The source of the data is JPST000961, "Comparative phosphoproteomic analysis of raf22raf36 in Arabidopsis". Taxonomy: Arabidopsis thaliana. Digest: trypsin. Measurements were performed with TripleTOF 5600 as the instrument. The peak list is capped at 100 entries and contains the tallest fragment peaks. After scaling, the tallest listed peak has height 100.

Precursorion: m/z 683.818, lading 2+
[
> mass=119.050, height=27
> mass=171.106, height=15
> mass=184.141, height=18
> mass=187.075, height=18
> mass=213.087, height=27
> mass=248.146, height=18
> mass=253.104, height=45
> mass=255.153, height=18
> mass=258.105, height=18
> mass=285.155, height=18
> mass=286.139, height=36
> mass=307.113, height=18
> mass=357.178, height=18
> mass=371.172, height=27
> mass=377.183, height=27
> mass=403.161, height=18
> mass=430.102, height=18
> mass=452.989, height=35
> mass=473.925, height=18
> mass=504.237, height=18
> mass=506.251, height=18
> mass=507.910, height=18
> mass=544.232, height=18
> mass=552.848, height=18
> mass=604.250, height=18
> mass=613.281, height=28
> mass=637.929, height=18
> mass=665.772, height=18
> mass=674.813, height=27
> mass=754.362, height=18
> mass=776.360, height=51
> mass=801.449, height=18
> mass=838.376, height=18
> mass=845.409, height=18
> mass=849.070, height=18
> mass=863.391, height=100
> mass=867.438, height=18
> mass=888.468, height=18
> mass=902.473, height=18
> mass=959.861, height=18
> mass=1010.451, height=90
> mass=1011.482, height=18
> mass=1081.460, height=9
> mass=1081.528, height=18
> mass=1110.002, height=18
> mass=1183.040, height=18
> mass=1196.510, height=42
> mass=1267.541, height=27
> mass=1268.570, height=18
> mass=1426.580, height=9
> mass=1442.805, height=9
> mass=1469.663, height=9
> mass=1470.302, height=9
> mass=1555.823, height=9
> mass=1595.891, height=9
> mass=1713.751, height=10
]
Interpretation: VADAFSYLETNH (0.99)
Elemental formula: C61H87N15O21; Share of listed intensity explained: 36%; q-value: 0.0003; Precursor neutral mass: 1365.621 Da; Termini: one end was not made by the enzyme; Residues whose order the peaks leave open: Y7-L8, T10-H12
Marked peaks: 286.139 -> b3, 357.178 -> b4, 371.172 -> y3, 504.237 -> b5, 674.813 -> parent-H2O++, 776.360 -> y6, 863.391 -> y7, 867.438 -> b8, 1010.451 -> y8, 1196.510 -> y10, 1267.541 -> y11